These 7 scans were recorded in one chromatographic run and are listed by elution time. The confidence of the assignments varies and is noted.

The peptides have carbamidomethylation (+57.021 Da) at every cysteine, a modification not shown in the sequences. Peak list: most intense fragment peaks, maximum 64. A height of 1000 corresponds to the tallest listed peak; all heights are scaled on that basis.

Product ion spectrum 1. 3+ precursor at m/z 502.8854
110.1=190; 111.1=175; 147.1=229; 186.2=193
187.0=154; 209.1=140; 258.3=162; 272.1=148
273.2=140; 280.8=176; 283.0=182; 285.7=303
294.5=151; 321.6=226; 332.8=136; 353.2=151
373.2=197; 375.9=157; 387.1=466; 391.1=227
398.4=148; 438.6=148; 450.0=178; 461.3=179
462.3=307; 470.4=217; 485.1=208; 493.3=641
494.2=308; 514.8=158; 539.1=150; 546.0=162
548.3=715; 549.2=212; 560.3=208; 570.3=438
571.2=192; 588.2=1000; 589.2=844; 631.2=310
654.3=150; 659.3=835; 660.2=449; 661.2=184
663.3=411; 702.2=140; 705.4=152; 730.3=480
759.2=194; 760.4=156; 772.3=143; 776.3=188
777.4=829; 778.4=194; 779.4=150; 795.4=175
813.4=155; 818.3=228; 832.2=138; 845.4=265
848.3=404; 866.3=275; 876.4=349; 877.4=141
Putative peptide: RDDNSAANN(deam)SANEK (toss-up); alternatively RDDNSAANNSAN(deam)EK (long shot); alternatively RDDNSAAN(deam)NSANEK (long shot)
Neutral mass: 1505.634 Da
Assigned peaks, assuming the first:
y1 147.1
y4 461.3
y5 548.3
y6 663.3
y7 777.4
y8 848.3
b2 272.1
b3 387.1
b5 588.2
b6 659.3
b7 730.3
y3-NH3 373.2
b5-H2O 570.3
b10-H2O++ 514.8
y5 isotope 549.2
b6 isotope 660.2
y7 isotope 778.4

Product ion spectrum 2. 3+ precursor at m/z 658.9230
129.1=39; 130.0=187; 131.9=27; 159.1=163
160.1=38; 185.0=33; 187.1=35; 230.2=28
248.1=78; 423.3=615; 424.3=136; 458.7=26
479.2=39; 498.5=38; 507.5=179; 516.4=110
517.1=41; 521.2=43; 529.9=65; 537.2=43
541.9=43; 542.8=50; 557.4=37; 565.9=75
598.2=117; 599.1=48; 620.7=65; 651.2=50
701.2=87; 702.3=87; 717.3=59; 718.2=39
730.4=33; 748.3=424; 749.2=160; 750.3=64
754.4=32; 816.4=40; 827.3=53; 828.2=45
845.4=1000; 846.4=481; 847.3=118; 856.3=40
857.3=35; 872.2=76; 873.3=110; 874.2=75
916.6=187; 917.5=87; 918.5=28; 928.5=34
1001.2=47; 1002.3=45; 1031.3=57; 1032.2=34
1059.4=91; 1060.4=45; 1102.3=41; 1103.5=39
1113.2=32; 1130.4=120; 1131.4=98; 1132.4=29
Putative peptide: NCHCEN(deam)GWAPPNCETK (very likely); alternatively N(deam)CHCENGWAPPNCETK (long shot)
Explained intensity: 67%; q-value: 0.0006; Neutral mass: 1973.747 Da
Assigned peaks, assuming the first:
y2 248.1
y4 537.2
y6 748.3
y7 845.4
y7++ 423.3
y8 916.6
y8++ 458.7
b5 701.2
b6 816.4
b7 873.3
b8 1059.4
b9 1130.4
b9++ 565.9
y1-H2O 129.1
y1-NH3 130.0
y2-H2O 230.2
b7-NH3 856.3
b8-H2O++ 521.2
immonium W 159.1
y6 isotope 749.2
y7 isotope 846.4
b7 isotope 874.2
y8 isotope 917.5
b8 isotope 1060.4
b9 isotope 1131.4

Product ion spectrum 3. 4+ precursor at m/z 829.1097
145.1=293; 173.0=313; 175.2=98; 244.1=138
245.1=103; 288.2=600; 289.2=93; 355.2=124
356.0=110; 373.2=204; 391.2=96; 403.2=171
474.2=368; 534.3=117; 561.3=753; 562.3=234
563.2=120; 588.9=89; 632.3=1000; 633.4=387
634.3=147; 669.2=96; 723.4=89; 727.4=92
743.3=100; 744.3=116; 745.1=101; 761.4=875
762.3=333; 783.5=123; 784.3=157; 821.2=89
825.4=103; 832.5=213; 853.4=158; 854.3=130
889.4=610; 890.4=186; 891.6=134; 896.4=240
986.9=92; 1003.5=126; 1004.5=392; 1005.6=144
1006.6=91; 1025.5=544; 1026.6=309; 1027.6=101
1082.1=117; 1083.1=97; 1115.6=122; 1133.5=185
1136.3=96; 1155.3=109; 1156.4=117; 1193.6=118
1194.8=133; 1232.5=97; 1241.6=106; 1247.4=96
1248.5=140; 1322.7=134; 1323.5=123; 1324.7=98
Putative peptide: TAMSTPHVAEPAENEQDEQDEN(deam)GAEASADLR (very likely); alternatively TAMSTPHVAEPAENEQDEQDENGAEASADLR with an M+1 precursor (long shot)
Explained intensity: 71%; Neutral mass: 3312.410 Da
Assigned peaks, assuming the first:
y1 175.2
y2 288.2
y3 403.2
y4 474.2
y5 561.3
y6 632.3
y7 761.4
y8 832.5
y9 889.4
y10 1004.5
y11 1133.5
y12 1248.5
b2 173.0
b4 391.2
b8 825.4
b9 896.4
b10 1025.5
b12 1193.6
b13 1322.7
b15++ 783.5
b23++ 1241.6
b20-H2O++ 1082.1
b23-H2O++ 1232.5
a2 145.1
y5 isotope 562.3
y6 isotope 633.4
y7 isotope 762.3
y9 isotope 890.4
y10 isotope 1005.6
b10 isotope 1026.6
b13 isotope 1323.5

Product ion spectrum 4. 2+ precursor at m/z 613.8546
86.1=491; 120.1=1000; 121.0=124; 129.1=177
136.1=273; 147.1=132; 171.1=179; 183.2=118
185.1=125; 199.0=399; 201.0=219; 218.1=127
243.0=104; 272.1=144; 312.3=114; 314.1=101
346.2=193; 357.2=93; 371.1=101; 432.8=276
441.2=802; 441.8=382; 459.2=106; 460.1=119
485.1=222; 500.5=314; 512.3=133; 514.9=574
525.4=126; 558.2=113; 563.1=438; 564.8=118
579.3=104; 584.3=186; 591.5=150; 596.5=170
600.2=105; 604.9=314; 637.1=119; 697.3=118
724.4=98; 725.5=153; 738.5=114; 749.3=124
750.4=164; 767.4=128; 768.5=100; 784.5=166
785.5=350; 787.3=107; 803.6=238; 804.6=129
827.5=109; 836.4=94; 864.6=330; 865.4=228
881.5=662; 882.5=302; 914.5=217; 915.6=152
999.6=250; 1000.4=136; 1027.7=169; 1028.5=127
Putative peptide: TPLEN(deam)LVLQAK (toss-up)
Neutral mass: 1225.695 Da
Assigned peaks:
y1 147.1
y2 218.1
y3 346.2
y4 459.2
y5 558.2
y9++ 514.9
b2 199.0
b3 312.3
b4 441.2
b8 881.5
y1-H2O 129.1
y2-NH3 201.0
b7-H2O 750.4
a2 171.1
p-H2O++ 604.9
immonium L/I 86.1
b8 isotope 882.5

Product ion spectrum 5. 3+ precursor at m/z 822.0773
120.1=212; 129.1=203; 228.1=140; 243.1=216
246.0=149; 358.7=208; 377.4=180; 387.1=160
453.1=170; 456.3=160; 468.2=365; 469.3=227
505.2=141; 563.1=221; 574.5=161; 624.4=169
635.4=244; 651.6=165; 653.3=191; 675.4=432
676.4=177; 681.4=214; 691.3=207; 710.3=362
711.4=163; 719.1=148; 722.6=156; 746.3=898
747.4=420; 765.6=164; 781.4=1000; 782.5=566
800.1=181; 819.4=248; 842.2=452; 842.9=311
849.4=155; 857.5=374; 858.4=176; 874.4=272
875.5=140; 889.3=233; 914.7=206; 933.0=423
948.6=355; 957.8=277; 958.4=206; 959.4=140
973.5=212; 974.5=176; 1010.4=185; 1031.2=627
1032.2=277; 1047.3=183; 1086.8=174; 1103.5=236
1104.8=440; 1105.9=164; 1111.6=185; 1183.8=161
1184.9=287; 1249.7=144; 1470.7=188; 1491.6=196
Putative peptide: TTHLSIQPPSADLEVQAGQ(deam)EDVK (toss-up); alternatively TTHLSIQPPSADLEVQ(deam)AGQEDVK (long shot); alternatively TTHLSIQ(deam)PPSADLEVQAGQEDVK (long shot)
Neutral mass: 2463.210 Da
Assigned peaks, assuming the first:
y2 246.0
y10 1103.5
y16++ 842.2
b4 453.1
b6 653.3
b7 781.4
b13++ 681.4
b14++ 746.3
y1-H2O 129.1
y2-H2O 228.1
b6-H2O 635.4
b9-NH3 958.4
b18-H2O++ 914.7
b7 isotope 782.5
b9-NH3 isotope 959.4

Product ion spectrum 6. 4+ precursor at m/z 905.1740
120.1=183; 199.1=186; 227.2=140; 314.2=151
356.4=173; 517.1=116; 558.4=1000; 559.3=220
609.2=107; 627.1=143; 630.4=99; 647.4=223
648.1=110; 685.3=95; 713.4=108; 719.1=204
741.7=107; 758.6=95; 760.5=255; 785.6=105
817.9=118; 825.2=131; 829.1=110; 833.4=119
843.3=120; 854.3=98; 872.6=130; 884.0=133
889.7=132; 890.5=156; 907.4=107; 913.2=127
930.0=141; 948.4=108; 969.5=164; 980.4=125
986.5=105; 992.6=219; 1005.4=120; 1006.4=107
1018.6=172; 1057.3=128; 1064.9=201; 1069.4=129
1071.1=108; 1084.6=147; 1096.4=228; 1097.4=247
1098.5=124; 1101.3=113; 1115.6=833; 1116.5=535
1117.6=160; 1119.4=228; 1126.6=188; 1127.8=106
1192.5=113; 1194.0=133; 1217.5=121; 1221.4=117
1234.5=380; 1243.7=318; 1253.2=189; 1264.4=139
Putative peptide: EDSPSESTGN(deam)GPPHLAHPNLDTFTPEELLQQMK (toss-up); alternatively EDSPSESTGNGPPHLAHPN(deam)LDTFTPEELLQQMK (long shot)
Neutral mass: 3616.667 Da
Assigned peaks, assuming the first:
y5 647.4
y6 760.5
y8 1018.6
y9 1115.6
y9++ 558.4
b8 833.4
b9 890.5
b10 1005.4
b2-H2O 227.2
b23-H2O++ 1192.5
immonium F 120.1
y9 isotope 1116.5

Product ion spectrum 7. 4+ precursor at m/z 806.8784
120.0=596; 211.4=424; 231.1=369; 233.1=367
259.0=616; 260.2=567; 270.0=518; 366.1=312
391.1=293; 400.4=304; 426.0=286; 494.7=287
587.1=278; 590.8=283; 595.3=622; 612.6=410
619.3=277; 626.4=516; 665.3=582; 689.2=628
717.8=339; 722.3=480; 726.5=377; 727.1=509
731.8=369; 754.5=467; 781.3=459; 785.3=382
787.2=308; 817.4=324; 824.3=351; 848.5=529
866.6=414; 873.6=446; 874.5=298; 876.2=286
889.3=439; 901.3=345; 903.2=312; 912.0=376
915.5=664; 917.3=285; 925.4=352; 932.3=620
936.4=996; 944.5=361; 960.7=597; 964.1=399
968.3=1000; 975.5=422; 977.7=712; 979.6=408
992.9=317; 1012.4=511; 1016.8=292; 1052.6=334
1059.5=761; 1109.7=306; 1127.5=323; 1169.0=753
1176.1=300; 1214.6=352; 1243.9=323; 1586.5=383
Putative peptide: no peptide assigned
Neutral mass: 3223.484 Da

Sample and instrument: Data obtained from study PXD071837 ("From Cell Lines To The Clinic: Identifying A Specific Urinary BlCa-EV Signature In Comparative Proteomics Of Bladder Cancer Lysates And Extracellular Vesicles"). Species: Homo sapiens. Protein cleavage by trypsin. Acquisition details: instrument Orbitrap Eclipse, fragmentation HCD. Low-resolution MS/MS; allow 0.5 m/z on fragment masses.